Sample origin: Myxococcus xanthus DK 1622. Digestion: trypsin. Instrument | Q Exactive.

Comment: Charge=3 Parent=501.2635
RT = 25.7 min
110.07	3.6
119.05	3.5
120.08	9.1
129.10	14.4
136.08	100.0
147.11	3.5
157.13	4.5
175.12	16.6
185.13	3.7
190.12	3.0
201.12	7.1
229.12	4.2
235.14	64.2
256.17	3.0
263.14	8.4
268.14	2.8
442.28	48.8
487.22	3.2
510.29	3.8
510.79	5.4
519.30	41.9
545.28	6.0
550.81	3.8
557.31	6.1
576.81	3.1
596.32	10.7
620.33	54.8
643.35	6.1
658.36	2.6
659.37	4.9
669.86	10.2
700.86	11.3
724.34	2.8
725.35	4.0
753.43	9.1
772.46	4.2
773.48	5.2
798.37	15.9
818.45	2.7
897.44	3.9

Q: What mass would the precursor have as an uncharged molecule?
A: That works out to 1500.769 Da: (m/z − 1.00728) × 3.

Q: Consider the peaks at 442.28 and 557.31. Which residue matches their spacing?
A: The gap equals 115.03 and corresponds to aspartate (D), which has a residue mass of 115.03.

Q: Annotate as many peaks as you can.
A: 175.12 -> y1 +R; 442.28 -> y4 +GPL; 557.31 -> y5 +D; 753.43 -> y7 +PV; 519.30 -> y9 2+ +QR; 576.81 -> y10 2+ +D; 620.33 -> y11 2+ +S; 669.86 -> y12 2+ +V; 263.14 -> b2 +YV; 510.29 -> y9-H2O 2+; 235.14 -> a2; 487.22 -> internal SDQR; 136.08 -> Imm-Y

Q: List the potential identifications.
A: YVSDQRPVDGPLR
Confidence in the match: 99%

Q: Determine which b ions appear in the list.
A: b2.

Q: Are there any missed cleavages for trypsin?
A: Zero missed sites.